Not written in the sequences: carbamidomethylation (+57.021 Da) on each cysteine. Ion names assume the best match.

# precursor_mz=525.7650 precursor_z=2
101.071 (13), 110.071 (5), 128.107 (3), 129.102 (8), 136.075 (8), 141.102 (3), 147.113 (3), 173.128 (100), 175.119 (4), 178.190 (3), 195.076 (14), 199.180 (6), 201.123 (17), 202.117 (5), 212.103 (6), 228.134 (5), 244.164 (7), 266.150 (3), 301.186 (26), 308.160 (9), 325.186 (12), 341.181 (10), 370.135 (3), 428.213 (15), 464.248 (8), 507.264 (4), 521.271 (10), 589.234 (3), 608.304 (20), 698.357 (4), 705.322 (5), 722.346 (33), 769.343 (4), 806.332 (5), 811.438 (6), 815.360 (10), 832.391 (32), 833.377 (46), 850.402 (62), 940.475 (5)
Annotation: 147.113 -> y1 +K, 244.164 -> y2 +P, 301.186 -> y3 +G, 464.248 -> y4 +Y, 521.271 -> y5 +G, 608.304 -> y6 +S, 722.346 -> y7 +N, 850.402 -> y8 +Q, 201.123 -> b2 +TV, 129.102 -> y1-18, 705.322 -> y7-17, 832.391 -> y8-18, 833.377 -> y8-17, 173.128 -> a2, 228.134 -> int(VQ), 101.071 -> imm. Q, 136.075 -> imm. Y
Hits:
#1 TVQNSGYGPK	99%
Modified residues: none | Mass error: +1.2 ppm | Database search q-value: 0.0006 | Precursor neutral mass: 1049.515 Da

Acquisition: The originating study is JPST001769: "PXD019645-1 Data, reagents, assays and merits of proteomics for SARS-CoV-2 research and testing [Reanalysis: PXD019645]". Protease used: trypsin. What were the spectra measured on? Orbitrap Fusion Lumos.